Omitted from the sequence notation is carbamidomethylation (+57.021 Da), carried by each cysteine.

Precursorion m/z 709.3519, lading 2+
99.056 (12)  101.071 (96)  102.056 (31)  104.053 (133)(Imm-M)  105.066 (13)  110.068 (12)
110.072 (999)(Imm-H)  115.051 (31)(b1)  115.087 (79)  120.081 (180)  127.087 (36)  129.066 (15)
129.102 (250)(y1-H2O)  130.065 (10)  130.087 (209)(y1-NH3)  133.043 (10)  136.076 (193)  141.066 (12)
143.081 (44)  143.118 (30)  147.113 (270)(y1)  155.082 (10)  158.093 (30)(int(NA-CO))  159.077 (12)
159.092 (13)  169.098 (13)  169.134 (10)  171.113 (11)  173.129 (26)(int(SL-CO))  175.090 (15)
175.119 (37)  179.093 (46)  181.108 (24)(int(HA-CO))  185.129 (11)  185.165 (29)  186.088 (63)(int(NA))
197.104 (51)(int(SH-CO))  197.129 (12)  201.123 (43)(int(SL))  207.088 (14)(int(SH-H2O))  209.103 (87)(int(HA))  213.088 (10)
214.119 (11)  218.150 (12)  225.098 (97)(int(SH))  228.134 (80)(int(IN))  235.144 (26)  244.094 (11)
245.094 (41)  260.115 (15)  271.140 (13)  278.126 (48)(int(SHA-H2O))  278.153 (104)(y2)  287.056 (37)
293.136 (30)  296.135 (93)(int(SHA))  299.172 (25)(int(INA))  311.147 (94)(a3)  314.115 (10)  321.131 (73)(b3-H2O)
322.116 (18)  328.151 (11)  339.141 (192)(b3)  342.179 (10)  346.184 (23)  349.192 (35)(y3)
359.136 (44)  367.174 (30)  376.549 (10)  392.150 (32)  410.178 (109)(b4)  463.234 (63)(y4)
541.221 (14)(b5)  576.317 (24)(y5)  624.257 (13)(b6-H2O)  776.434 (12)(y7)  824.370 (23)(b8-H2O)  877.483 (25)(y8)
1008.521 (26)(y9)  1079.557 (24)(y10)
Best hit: [+43.0058]-ASHAMTSLINAMK (prob. 80%)
Precursor neutral mass: 1416.689 Da

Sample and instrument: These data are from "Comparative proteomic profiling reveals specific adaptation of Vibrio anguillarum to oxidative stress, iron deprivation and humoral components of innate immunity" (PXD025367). Organism(s): Vibrio anguillarum. Digested with trypsin. Data were collected with HCD fragmentation on Q Exactive.